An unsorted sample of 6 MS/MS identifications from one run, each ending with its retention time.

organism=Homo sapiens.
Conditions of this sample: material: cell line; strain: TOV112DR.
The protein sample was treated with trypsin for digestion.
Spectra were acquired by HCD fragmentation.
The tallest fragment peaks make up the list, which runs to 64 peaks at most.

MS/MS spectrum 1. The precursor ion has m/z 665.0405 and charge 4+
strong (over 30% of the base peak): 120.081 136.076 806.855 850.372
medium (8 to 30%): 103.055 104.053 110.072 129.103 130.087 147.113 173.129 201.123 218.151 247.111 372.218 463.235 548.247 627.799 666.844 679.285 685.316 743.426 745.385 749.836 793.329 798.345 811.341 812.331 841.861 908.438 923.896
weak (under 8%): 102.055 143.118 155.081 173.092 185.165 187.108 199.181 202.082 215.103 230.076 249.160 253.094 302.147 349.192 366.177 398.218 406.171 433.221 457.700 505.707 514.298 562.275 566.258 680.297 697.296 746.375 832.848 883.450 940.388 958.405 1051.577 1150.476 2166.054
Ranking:
1. EAIHDMNFSNEDMIREFDNMAK - almost certain
Ion assignments:
102.055 → a1
104.053 → immonium M
110.072 → immonium H
120.081 → immonium F
129.103 → y1-H2O
130.087 → y1-NH3
147.113 → y1
173.092 → a2
201.123 → y2-NH3
202.082 → int. SN
218.151 → y2
230.076 → int. DN
253.094 → int. HD
349.192 → y3
366.177 → int. IHD
406.171 → b7++
433.221 → b4-H2O
463.235 → y4
548.247 → b5-H2O
562.275 → y9++
566.258 → b5
627.799 → y10++
679.285 → b6-H2O
685.316 → y11++
697.296 → b6
749.836 → y12++
793.329 → b7-H2O
798.345 → y13-NH3++
806.855 → y13++
811.341 → b7
841.861 → y14-NH3++
850.372 → y14++
923.896 → y15++
940.388 → b8-H2O
958.405 → b8
RT (min): 192.6

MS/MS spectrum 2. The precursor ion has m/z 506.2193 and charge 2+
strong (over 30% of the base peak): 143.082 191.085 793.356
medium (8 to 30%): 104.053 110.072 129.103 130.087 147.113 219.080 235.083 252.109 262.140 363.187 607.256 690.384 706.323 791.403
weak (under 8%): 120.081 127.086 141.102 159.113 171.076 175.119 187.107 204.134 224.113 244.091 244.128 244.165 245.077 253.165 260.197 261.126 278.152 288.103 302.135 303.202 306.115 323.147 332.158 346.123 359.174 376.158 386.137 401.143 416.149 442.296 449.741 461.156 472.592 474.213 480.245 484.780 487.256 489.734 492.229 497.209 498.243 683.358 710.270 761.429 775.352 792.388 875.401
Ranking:
1. SMSVDETDK - almost certain
Ion assignments:
104.053 → immonium M
129.103 → y1-H2O
130.087 → y1-NH3
147.113 → y1
159.113 → int. SV-CO
187.107 → int. SV
191.085 → a2
219.080 → b2
244.128 → y2-H2O
245.077 → int. DE
262.140 → y2
288.103 → b3-H2O
302.135 → int. SVD
306.115 → b3
346.123 → int. DET
363.187 → y3
492.229 → y4
497.209 → prec-H2O++
607.256 → y5
706.323 → y6
775.352 → y7-H2O
793.356 → y7
RT (min): 31.8

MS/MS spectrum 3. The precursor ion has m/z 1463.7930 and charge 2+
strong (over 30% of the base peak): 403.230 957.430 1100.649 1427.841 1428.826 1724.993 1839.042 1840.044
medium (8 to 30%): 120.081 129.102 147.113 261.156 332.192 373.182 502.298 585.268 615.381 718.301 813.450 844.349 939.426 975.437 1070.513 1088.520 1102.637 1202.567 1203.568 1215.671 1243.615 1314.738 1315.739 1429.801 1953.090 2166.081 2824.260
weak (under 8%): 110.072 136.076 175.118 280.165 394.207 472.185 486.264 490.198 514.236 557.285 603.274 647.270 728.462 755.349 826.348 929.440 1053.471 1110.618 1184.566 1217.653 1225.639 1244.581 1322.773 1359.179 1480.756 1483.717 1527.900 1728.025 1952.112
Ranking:
1. AMEGTIDGSLINPTVIVDPFQILVAANK - almost certain
Ion assignments:
120.081 → immonium F
129.102 → y1-H2O
147.113 → y1
261.156 → y2
332.192 → y3
403.230 → y4
472.185 → b5-H2O
490.198 → b5
502.298 → y5
585.268 → b6-H2O
603.274 → b6
615.381 → y6
718.301 → b7
728.462 → y7
844.349 → b9-H2O
957.430 → b10-H2O
975.437 → b10
1070.513 → b11-H2O
1088.520 → b11
1100.649 → y10
1184.566 → b12-H2O
1202.567 → b12
1203.568 → b12 13C
1215.671 → y11
1314.738 → y12
1315.739 → y12 13C
1427.841 → y13
1724.993 → y16
1839.042 → y17
1840.044 → y17 13C
1952.112 → y18
RT (min): 253.4

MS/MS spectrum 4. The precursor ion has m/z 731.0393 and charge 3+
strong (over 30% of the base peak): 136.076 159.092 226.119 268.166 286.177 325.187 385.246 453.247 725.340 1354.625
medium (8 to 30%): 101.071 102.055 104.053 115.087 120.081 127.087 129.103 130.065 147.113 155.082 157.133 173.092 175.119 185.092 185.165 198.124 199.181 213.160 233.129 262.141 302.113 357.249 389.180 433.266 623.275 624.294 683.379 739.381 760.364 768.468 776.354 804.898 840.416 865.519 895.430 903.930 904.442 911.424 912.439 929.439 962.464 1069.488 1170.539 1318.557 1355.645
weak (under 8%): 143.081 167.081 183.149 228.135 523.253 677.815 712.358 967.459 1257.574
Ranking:
1. ATLVPQVQPSTSAWTTNFDK - almost certain
Ion assignments:
101.071 → immonium Q
120.081 → immonium F
129.103 → y1-H2O
147.113 → y1
155.082 → b2-H2O
159.092 → immonium W
167.081 → int. PS-H2O
173.092 → b2
185.092 → int. PS
185.165 → int. LV-CO
198.124 → int. PQ-CO
213.160 → int. LV
226.119 → int. PQ
228.135 → int. QV
262.141 → y2
268.166 → b3-H2O
286.177 → b3
325.187 → int. VPQ
357.249 → a4
385.246 → b4
389.180 → int. WTT
453.247 → int. PQVQ
523.253 → y4
624.294 → y5
677.815 → y12++
725.340 → y6
895.430 → y16-NH3++
903.930 → y16++
911.424 → y7
1069.488 → y9
1170.539 → y10
1257.574 → y11
1354.625 → y12
RT (min): 189.9

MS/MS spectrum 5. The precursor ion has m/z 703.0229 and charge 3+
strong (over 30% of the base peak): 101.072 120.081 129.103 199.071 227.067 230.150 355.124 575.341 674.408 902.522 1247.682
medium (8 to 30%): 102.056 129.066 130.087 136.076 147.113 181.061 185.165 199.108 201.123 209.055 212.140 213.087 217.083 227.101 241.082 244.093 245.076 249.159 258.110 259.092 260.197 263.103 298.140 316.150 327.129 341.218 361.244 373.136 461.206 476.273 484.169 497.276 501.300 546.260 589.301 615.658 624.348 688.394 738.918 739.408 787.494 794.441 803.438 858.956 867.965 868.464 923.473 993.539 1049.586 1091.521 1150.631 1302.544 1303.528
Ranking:
1. EDQEETKPTFDIVVDTLK - almost certain
Ion assignments:
101.072 → immonium Q
102.056 → a1
120.081 → immonium F
129.103 → y1-H2O
130.087 → y1-NH3
147.113 → y1
199.108 → int. PT
212.140 → int. TK-H2O
217.083 → a2
227.067 → b2-H2O
230.150 → int. TK
241.082 → int. EE-H2O
244.093 → int. DQ
245.076 → b2
258.110 → int. QE
259.092 → int. EE
260.197 → y2
263.103 → int. FD
298.140 → int. VDT-H2O
316.150 → int. VDT
355.124 → b3-H2O
361.244 → y3
373.136 → b3
461.206 → int. PTFD
476.273 → y4
484.169 → b4-H2O
575.341 → y5
624.348 → y11++
674.408 → y6
688.394 → y12++
738.918 → y13++
787.494 → y7
794.441 → y14-H2O++
803.438 → y14++
858.956 → y15-H2O++
867.965 → y15++
868.464 → y15++ 13C
902.522 → y8
923.473 → y16-NH3++
1049.586 → y9
1150.631 → y10
1247.682 → y11
1302.544 → b11-H2O
1303.528 → b11-NH3
RT (min): 183.4

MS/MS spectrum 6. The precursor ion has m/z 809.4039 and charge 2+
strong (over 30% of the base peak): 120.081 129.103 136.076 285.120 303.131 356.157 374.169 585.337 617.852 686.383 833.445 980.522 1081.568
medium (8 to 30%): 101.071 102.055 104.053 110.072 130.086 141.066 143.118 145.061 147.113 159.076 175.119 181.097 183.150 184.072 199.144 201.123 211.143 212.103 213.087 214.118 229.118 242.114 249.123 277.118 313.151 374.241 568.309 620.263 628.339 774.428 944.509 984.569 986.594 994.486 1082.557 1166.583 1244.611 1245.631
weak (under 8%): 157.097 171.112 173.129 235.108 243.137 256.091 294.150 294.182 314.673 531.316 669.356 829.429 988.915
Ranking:
1. (+43.01)-TGTAYTFFTPNNIK - almost certain
Ion assignments:
120.081 → immonium F
129.103 → y1-H2O
130.086 → y1-NH3
136.076 → immonium Y
141.066 → int. GT-H2O
145.061 → b1
147.113 → y1
159.076 → int. GT
184.072 → b2-H2O
212.103 → int. PN
235.108 → int. AY
249.123 → int. TF
285.120 → b3-H2O
303.131 → b3
313.151 → int. TPN
356.157 → b4-H2O
374.169 → b4
374.241 → y3
568.309 → y5-NH3
585.337 → y5
620.263 → b6-H2O
669.356 → y6-NH3
686.383 → y6
833.445 → y7
980.522 → y8
1081.568 → y9
RT (min): 201.5